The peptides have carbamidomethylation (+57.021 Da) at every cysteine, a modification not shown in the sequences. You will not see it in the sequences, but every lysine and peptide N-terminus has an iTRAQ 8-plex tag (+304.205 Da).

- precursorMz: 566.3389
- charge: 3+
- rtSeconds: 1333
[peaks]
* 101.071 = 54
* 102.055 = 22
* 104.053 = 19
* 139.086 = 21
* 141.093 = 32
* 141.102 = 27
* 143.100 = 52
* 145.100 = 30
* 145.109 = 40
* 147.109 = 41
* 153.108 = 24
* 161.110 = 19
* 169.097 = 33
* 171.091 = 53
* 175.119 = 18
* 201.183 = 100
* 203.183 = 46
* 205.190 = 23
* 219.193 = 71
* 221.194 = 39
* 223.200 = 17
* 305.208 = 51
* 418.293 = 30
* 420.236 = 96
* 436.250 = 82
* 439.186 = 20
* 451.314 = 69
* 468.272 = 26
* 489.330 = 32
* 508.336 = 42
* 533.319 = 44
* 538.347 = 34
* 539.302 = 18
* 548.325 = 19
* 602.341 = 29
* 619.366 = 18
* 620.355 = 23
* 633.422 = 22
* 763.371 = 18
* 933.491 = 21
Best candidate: DLSQQGLLSK
Chance of being right: 99%
Runners-up: none in contention
Molecular formula: C60[13C]14H129N19[15N]2O23 | Monoisotopic mass: 1695.9981 Da | Explained intensity: 30% | Bond coverage: 6 of 9 | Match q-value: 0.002 | Source protein: Uncharacterized protein (MAE_45800, B0JUF4) | Neutral mass: 1695.995 Da | Residues the ladder does not order: Q4-G6
Fragment ions: y1 451.314 | y2 538.347 | b1 420.236 | b2 533.319 | b3 620.355 | b6 933.491 | y3-H2O 633.422 | b3-H2O 602.341 | imm. Q 101.071 | tag ion 305.208

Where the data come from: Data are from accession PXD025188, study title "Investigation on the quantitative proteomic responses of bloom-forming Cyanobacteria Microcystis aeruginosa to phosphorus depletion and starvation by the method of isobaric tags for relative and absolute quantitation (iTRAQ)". Species of origin: Microcystis aeruginosa. Conditions of this sample: strain: FACHB-905; material: cells; medium: BG-11 with varied phosphorus; time: 7 days; mixed conditions: phosphorus 5.4 mg/L (2 replicates), 0.054 mg/L (3 replicates), 0 mg/L (3 replicates); fraction: SCX fraction 7. Enzyme: trypsin. Instrument: Q Exactive HF, HCD.